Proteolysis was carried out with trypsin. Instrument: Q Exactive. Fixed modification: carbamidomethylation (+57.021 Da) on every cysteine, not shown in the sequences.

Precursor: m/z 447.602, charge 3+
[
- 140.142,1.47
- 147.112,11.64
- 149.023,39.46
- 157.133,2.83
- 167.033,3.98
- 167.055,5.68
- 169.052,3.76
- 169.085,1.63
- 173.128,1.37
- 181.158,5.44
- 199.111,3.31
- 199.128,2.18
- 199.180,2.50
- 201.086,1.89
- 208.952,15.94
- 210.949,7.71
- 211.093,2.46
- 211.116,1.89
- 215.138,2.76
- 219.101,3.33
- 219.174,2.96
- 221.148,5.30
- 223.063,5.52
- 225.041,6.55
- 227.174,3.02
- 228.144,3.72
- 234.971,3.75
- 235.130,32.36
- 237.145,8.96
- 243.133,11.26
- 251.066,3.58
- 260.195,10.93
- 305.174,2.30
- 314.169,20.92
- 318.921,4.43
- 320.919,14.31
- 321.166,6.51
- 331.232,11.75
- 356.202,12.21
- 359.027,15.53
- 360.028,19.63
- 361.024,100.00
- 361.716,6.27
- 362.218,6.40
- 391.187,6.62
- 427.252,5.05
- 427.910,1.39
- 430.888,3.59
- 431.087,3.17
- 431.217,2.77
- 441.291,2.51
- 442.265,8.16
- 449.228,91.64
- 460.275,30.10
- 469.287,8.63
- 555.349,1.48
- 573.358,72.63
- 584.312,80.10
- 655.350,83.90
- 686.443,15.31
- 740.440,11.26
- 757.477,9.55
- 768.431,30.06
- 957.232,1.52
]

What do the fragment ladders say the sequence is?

The neutral mass of the precursor (m/z 447.602, 3+) is 1339.784 Da.

The y ladder begins at 19.018 (water plus a proton) and is read from the C-terminus:
y1 147.112: +128.094 = K
y2 260.195: +113.083 = L/I
y3 331.232: +71.037 = A
y4 460.275: +129.043 = E
y5 573.358: +113.083 = L/I
y6 686.443: +113.085 = L/I
y7 757.477: +71.034 = A
From the final y ion to the whole peptide (MH+): 583.31 = a stretch of undetermined residues

b ladder, read from the N-terminal end, beginning with a proton (1.007):
b2 228.144: +227.137 = a gap that could be A + R, or L/I + N, or Q + V
b3 356.202: +128.058 = Q
b4 469.287: +113.085 = L/I
b5 584.312: +115.025 = D
b6 655.350: +71.038 = A
b7 768.431: +113.081 = L/I

What the steps support is <227.137>QLDALLEALK; they leave the rest open. Each L may be isoleucine.

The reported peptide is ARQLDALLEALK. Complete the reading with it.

AR weighs 227.138, for the gap of 227.137.
Total: 1339.782 Da calculated, 1339.784 Da from the precursor.

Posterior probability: 99%
Fragment annotation:
- 147.11: y1
- 199.18: int(LL-28)
- 201.09: int(EA)
- 211.12: b2-17
- 215.14: int(LE-28)
- 227.17: int(LL)
- 228.14: b2
- 243.13: int(LE)
- 260.20: y2
- 314.17: int(LEA)
- 331.23: y3
- 356.20: b3
- 427.25: int(ALLE)
- 441.29: a4
- 442.27: y4-18
- 460.28: y4
- 469.29: b4
- 555.35: y5-18
- 573.36: y5
- 584.31: b5
- 655.35: b6
- 686.44: y6
- 740.44: a7
- 757.48: y7
- 768.43: b7